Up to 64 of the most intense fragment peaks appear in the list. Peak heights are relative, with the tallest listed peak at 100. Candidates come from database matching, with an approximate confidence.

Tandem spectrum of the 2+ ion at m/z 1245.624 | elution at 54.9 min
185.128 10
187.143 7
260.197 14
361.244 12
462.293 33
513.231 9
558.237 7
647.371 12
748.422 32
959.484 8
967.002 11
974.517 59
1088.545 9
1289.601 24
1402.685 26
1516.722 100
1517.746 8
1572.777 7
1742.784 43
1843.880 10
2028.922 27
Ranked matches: {"LAEEDPTFRTELNPETGQTTIK": "90%"}
Bond coverage: 10 of 21 | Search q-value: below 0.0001 | Protein: Elongation factor G (fusA, A0A4Y4B0X9) | Protein positions: 438-459 | Observed mass: 2489.233 Da
Peak identities: 260.197 [y2 +IK] | 361.244 [y3 +T] | 462.293 [y4 +T] | 647.371 [y6 +GQ] | 748.422 [y7 +T] | 974.517 [y9 +PE] | 1088.545 [y10 +N] | 967.002 [y17^2+] | 185.128 [b2 +LA] | 558.237 [b5 +EED] | 1289.601 [b11] | 1402.685 [b12 +L] | 1516.722 [b13 +N] | 1843.880 [b16 +PET] | 2028.922 [b18 +GQ] | 513.231 [PETGQ internal]

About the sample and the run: Species of origin: Microbacterium sp. Recorded for this sample: strain: HG3. Digestion protease: trypsin. The peptides were measured on Q Exactive HF.